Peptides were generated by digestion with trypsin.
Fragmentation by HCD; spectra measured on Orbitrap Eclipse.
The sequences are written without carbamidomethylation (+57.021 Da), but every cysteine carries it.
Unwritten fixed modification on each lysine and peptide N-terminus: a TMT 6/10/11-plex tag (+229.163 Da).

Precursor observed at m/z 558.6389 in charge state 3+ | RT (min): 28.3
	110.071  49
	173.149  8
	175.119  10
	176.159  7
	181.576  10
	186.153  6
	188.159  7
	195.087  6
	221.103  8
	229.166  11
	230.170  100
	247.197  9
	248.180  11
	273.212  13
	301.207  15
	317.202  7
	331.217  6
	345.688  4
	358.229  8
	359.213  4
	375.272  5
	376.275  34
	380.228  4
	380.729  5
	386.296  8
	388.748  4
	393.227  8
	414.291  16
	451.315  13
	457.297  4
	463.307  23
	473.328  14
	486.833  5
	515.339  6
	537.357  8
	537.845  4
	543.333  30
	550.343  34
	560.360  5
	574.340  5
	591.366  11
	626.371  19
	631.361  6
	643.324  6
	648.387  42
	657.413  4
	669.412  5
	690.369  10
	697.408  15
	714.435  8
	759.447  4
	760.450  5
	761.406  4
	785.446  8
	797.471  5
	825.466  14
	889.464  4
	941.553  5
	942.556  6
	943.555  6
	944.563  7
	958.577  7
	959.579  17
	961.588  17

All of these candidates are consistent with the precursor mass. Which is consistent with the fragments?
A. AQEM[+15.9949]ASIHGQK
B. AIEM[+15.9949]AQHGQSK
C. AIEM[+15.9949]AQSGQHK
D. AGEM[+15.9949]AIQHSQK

Pick B, AIEM[+15.9949]AQHGQSK.

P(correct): 0.99
Ions assigned: 230.170 whole tag, 110.071 immonium H, 648.387 y4, 376.275 y1, 543.333 b3, 463.307 y2, 626.371 b4-CH4SO, 414.291 b2, 697.408 b5-CH4SO, 301.207 b1, 825.466 b6-CH4SO, 273.212 a1, 591.366 y3, 690.369 b4, 785.446 y5, 393.227 y5(2+), 386.296 a2, 515.339 a3, 631.361 y4-NH3, 574.340 y3-NH3, 761.406 b5, 889.464 b6